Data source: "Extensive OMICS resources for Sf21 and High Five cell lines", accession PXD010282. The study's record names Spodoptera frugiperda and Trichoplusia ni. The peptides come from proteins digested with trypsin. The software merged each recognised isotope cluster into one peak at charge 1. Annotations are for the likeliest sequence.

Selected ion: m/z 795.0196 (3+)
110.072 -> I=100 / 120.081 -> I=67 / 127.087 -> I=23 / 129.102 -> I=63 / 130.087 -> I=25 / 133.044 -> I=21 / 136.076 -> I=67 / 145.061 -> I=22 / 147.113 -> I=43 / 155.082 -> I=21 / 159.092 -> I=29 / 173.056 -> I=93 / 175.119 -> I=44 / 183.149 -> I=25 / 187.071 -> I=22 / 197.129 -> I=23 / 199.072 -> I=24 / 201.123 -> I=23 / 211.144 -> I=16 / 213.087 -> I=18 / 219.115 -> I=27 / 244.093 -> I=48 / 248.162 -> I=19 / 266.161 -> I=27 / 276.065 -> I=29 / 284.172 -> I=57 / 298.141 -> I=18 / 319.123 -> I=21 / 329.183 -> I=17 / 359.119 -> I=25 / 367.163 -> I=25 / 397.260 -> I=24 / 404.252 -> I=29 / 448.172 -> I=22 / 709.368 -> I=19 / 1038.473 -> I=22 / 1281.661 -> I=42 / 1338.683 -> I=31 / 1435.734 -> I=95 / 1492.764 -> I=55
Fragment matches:
110.072 imm. H
127.087 int GP-CO
129.102 y1-H2O
130.087 y1-NH3
133.044 imm. C(cam)
145.061 a2
147.113 y1
155.082 int GP
159.092 imm. W
173.056 b2
187.071 int AD
213.087 int PD
244.093 b3
266.161 y2-H2O
276.065 int DC[Carbamidomethyl]
284.172 y2
359.119 b4
367.163 int PGPD
397.260 y3
709.368 y13-H2O(2+)
1281.661 y11
1338.683 y12
1435.734 y13
1492.764 y14
Call: N[Deamidated]GADADC[Carbamidomethyl]WGPGPDGC[Carbamidomethyl]IQTLLHK
Confidence: 45%
Lower-ranked matches: N[Deamidated]GADADC[Carbamidomethyl]WGPGPDGC[Carbamidomethyl]LQTLLHK, 45%
Precursor neutral mass: 2382.037 Da